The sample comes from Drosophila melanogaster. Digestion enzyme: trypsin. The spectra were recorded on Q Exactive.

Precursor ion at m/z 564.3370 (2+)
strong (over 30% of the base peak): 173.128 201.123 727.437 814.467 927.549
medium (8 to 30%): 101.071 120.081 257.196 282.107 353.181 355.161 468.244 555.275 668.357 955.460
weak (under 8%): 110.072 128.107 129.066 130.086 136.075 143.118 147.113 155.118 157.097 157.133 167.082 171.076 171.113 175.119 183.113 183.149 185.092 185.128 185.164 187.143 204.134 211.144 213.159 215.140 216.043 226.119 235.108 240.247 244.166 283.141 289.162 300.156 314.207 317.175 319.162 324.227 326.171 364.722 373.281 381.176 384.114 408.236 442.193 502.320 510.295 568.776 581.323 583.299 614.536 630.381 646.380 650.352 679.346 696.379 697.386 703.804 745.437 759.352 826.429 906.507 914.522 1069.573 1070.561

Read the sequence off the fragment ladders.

From precursor m/z 564.3370 and charge 2+, the neutral mass comes to 1126.659 Da.

y series from the C-terminal end, starting value H2O + H+ (19.018):
y1 147.113: +128.095 = K
y3 373.281: +226.168 = maybe L/I + L/I
y4 502.320: +129.039 = E
y5 630.381: +128.061 = Q
y6 727.437: +97.056 = P
y7 814.467: +87.030 = S
y8 927.549: +113.082 = L/I
Remaining mass between the last y ion and MH+: 200.12 = possibly L/I + S, or T + V (order not shown)

The b series is read from the N-terminus and starts from a proton (1.007):
b2 201.123: +200.116 = possibly L/I + S, or T + V (order not shown)
b3 314.207: +113.084 = L/I

Reading, N- to C-terminus: {200.116}LSPQE{226.168}K (unresolved stretches are given as masses). Leu and Ile weigh the same, so both are written L.

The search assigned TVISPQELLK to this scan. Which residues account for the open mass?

200.116 = TV (calculated 200.116)
226.168 = LL (calculated 226.168)
The whole peptide comes to 1126.660 Da, against 1126.659 measured.

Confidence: 99%
Explained peaks: y1 at 147.11, y3 at 373.28, y4 at 502.32, y5 at 630.38, y6 at 727.44, y7 at 814.47, y8 at 927.55, b2 at 201.12, b3 at 314.21, y1-NH3 at 130.09, b2-H2O at 183.11, a2 at 173.13, internal SP-CO at 157.10, internal SP-H2O at 167.08, internal SP at 185.09, internal VI-CO at 185.16, internal VI at 213.16, internal PQ at 226.12, internal PQE at 355.16, internal SPQE at 442.19, internal PQEL at 468.24, imm. Q at 101.07